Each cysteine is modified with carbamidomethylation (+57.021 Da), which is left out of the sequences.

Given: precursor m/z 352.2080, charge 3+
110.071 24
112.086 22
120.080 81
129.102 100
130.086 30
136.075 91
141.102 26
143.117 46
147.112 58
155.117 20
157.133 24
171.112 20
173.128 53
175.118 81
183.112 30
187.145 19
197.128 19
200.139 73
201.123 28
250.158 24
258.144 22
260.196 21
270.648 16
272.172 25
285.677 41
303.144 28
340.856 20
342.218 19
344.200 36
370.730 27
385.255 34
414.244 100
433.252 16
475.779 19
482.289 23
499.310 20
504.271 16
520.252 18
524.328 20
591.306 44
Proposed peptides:
  NLSGIAPARR (firm)
Chemical formula: C44H79N17O13
Calculated monoisotopic mass: 1053.6043 Da
Cleavages seen: 6 of 9
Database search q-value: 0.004
Observed mass: 1053.602 Da
Cleavage: one end was not made by the enzyme
Order taken from the database: N1-L2, P7-R9
Assigned peaks:
175.118 → y(1)
499.310 → y(4)
250.158 → y(4)^2+
285.677 → y(5)^2+
342.218 → y(6)^2+
370.730 → y(7)^2+
414.244 → y(8)^2+
200.139 → a(2)
258.144 → internal LSG
112.086 → imm R-17

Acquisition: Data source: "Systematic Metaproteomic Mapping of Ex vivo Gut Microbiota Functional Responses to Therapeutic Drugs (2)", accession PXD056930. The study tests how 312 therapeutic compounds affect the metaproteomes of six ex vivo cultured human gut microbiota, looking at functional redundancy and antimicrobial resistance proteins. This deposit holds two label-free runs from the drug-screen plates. Proteins were subjected to digestion with trypsin. Mass spectrometer Orbitrap Exploris 480, fragmentation HCD.